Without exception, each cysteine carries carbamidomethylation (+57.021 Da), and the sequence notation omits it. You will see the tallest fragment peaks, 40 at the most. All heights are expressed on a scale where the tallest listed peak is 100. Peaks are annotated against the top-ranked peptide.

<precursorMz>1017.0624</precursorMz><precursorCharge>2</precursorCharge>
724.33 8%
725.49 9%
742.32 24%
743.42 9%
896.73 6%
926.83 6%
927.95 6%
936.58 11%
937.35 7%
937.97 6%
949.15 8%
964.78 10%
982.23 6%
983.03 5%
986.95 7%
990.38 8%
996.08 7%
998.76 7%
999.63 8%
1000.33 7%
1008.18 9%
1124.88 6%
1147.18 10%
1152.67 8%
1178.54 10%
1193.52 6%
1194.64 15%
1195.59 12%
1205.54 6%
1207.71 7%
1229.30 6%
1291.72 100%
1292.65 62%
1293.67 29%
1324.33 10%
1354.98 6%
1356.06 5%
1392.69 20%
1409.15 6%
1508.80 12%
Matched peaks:
y12: 1194.64
y13: 1291.72
y14: 1392.69
b7: 742.32
b9: 936.58
b7-H2O: 724.33
precursor-H2O(2+): 1008.18
b7 M+1: 743.42
y12 M+1: 1195.59
y13 M+1: 1292.65
Sequence: LGELLDTPPPGLDEAIAIAK
How sure: very likely
Modifications: none
Error: +0.5 ppm
Matched intensity: 53%
Stretches of unproven order: L1-D6, P10-K20

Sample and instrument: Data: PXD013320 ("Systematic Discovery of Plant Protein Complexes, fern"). The biological source of the sample is Ceratopteris richardii. Recorded for this sample: run type: fraction series; material: frond extract; extract: native extract, size exclusion chromatography. Cleavage enzyme: trypsin. For these measurements the instrument was Orbitrap Fusion. Low-resolution MS/MS; allow 0.5 m/z on fragment masses.